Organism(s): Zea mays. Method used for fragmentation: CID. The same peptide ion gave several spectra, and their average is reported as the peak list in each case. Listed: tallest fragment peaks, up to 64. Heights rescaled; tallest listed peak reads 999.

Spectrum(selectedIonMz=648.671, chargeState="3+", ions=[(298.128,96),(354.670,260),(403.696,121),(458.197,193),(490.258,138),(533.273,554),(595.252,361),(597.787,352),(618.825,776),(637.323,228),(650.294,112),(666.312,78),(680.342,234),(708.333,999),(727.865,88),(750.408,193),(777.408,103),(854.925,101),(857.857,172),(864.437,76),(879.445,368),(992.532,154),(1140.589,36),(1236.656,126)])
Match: RGEDHLPFLEIFQNTK, 0.99
Elemental formula: C88H134N24O26
Calculated mass: 1942.9901 Da
Identified fragments: 490.258 [y4], 637.323 [y5], 750.408 [y6], 879.445 [y7], 992.532 [y8], 1236.656 [y10], 618.825 [y10++], 458.197 [b4], 595.252 [b5], 298.128 [b5++], 708.333 [b6], 354.670 [b6++], 533.273 [b9++], 597.787 [b10++], 727.865 [b12++], 680.342 [a6]